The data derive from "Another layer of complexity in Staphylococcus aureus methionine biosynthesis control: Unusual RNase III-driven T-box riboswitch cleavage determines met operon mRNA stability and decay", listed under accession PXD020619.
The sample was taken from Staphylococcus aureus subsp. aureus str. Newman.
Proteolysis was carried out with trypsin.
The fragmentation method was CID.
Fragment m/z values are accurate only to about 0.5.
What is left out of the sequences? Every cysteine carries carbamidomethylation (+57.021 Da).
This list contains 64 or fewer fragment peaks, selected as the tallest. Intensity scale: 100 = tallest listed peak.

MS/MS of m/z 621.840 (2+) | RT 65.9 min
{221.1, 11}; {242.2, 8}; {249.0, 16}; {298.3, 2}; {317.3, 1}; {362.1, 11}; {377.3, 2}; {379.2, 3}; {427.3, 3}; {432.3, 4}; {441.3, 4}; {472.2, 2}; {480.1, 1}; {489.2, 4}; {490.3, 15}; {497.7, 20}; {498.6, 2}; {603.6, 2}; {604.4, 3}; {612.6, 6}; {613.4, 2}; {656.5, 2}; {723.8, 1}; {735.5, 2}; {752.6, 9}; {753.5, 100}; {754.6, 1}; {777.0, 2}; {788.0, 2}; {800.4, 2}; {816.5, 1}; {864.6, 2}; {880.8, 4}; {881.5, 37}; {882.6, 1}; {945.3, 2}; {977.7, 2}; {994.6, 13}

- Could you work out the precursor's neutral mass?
  Using (m/z − 1.00728) × 2, the mass is 1241.665 Da.

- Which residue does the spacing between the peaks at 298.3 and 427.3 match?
  The residue matching the gap of 129.0 is glutamate (E), residue mass 129.0.

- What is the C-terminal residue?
  Arginine, written R.

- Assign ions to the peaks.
  y2 +LR(+10.01): 298.3
y3 +E: 427.3
y6 +PTQ: 753.5
y6 2+: 377.3
y7 +Q: 881.5
y7 2+: 441.3
y8 +I: 994.6
y8 2+: 497.7
b2 +TF: 249.0
b3 +I: 362.1
b4 +Q: 490.3
y6-H2O: 735.5
y7-H2O 2+: 432.3
a2: 221.1
y6 13C: 754.6
y7 13C: 882.6

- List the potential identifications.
  TFIQPTQELR(+10.01)
Confidence in the match: 0.99
Close rivals: n/a